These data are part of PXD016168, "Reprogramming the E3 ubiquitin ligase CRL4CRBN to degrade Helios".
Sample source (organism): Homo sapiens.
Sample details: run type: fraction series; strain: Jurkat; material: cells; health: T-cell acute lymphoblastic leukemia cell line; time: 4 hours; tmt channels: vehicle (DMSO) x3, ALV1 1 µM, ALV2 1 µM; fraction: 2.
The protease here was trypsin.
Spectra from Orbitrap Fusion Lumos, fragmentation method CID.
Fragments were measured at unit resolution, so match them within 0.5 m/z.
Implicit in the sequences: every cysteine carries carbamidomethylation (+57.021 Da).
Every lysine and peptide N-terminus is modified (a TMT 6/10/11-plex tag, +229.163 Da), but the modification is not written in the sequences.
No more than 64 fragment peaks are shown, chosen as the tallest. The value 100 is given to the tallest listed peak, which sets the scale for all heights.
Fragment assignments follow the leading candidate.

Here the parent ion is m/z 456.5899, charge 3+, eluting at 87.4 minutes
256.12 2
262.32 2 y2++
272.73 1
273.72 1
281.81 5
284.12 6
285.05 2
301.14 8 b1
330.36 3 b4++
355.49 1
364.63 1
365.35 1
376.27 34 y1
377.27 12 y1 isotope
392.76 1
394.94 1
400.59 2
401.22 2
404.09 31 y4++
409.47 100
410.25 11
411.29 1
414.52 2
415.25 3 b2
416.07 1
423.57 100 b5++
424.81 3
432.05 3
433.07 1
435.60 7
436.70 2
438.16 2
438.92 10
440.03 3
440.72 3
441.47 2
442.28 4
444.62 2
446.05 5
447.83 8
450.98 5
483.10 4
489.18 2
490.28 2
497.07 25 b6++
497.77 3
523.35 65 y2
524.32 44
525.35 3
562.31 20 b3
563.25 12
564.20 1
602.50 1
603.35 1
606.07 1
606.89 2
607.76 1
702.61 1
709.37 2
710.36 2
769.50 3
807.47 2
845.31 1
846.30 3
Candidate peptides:
1. ANM[+15.9949]PWFK (0.99)
PTMs: oxidation on M3 | Molecular formula: C59[13C]8H100N12[15N]2O14S | Theoretical neutral mass: 1366.7473 Da | Mass error: +0.4 ppm | Bonds covered: 6 of 6 | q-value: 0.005 | Measured neutral mass: 1366.748 Da | Stretches of unproven order: none